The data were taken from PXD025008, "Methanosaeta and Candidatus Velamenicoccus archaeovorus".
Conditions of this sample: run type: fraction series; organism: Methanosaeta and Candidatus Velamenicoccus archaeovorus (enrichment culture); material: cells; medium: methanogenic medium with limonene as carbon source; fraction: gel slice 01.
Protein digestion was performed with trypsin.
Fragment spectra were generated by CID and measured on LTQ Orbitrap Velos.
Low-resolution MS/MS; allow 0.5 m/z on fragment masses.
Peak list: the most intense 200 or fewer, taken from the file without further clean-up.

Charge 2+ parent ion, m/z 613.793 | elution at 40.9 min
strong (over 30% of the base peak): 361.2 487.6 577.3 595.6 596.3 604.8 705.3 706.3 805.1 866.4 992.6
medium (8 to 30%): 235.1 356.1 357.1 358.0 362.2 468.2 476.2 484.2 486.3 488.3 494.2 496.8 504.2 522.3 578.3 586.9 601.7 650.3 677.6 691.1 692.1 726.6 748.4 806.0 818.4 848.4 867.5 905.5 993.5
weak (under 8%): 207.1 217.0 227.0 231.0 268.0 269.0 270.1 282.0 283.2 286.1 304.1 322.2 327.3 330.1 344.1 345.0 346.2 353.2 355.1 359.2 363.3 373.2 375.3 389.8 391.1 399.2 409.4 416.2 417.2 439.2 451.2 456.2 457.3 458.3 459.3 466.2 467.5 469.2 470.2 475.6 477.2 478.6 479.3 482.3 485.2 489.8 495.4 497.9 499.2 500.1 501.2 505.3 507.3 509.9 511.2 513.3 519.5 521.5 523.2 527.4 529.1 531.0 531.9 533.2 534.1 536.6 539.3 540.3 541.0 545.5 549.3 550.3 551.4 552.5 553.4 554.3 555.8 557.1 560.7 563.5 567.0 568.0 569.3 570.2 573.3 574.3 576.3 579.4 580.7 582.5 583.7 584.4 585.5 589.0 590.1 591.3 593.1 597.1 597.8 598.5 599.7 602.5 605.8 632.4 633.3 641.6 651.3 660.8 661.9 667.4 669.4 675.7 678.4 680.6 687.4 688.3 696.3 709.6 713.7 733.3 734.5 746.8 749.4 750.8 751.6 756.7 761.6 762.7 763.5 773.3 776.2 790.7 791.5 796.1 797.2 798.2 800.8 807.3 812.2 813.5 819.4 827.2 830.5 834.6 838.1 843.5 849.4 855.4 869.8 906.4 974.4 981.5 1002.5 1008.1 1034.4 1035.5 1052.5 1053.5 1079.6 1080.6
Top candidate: FSSSIQTDWR
Certainty: confident
Modifications: none; Elemental formula: C54H79N15O18; Bond coverage: 8 of 9; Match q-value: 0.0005; Residues whose order the peaks leave open: F1-S2
Annotated peaks:
| m/z | ion |
|---|---|
| 705.3 | y5 |
| 604.8 | p-H2O++ |
| 361.2 | y2 |
| 577.3 | y4 |
| 992.6 | y8 |
| 866.4 | b8 |
| 706.3 | y5 iso1 |
| 818.4 | y6 |
| 905.5 | y7 |
| 496.8 | y8++ |
| 476.2 | y3 |
| 504.2 | b5-H2O |
| 993.5 | y8 iso1 |
| 522.3 | b5 |
| 578.3 | y4 iso1 |
| 650.3 | b6 |
| 848.4 | b8-H2O |
| 235.1 | b2 |
| 867.5 | b8 iso1 |
| 362.2 | y2 iso1 |
| 906.4 | y7 iso1 |
| 819.4 | y6 iso1 |
| 207.1 | a2 |
| 633.3 | b6-NH3 |
| 304.1 | b3-H2O |
| 477.2 | y3 iso1 |
| 651.3 | b6 iso1 |
| 523.2 | b5 iso1 |
| 505.3 | b5-H2O iso1 |
| 974.4 | y8-H2O |
| 1052.5 | b9 |
| 1053.5 | b9 iso1 |
| 1034.4 | b9-H2O |